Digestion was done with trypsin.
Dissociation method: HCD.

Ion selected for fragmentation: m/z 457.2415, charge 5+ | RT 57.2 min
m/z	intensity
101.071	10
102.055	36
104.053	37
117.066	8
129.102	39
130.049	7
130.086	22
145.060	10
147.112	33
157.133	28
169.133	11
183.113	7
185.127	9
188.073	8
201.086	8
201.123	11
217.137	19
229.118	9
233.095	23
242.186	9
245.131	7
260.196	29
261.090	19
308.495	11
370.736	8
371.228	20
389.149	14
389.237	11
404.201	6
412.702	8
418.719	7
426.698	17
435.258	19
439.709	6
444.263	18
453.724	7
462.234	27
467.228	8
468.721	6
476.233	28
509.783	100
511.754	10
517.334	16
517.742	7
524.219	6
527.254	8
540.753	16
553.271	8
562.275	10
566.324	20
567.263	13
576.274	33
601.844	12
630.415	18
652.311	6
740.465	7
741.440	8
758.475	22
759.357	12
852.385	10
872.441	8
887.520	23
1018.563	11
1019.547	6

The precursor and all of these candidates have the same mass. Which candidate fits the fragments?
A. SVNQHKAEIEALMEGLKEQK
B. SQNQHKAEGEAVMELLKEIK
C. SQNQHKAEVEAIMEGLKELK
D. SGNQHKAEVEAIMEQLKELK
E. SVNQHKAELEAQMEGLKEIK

SGNQHKAEVEAIMEQLKELK, choice D.

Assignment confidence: 99%
Fragment matches: 101.07 immonium Q; 102.06 immonium E; 104.05 immonium M; 117.07 a2; 129.10 y1-H2O; 130.09 y1-NH3; 145.06 b2; 147.11 y1; 157.13 int(AI-CO); 185.13 int(AI); 201.09 int(AE); 201.12 int(EV-CO); 217.14 int(IM-CO); 229.12 int(EV); 233.10 int(ME-CO); 242.19 y2-H2O; 245.13 int(IM); 260.20 y2; 261.09 int(ME); 370.74 y6-H2O++; 371.23 y3-H2O; 389.15 int(MEQ); 389.24 y3; 426.70 b8++; 435.26 y7-H2O++; 444.26 y7++; 467.23 b9-H2O++; 476.23 b9++; 509.78 y8++; 517.33 y4; 524.22 b5; 540.75 b10++; 566.32 y9++; 567.26 b11-H2O++; 576.27 b11++; 601.84 y10++; 630.42 y5; 652.31 b6; 740.47 y6-H2O; 741.44 y6-NH3; 758.48 y6; 852.39 b8; 887.52 y7; 1018.56 y8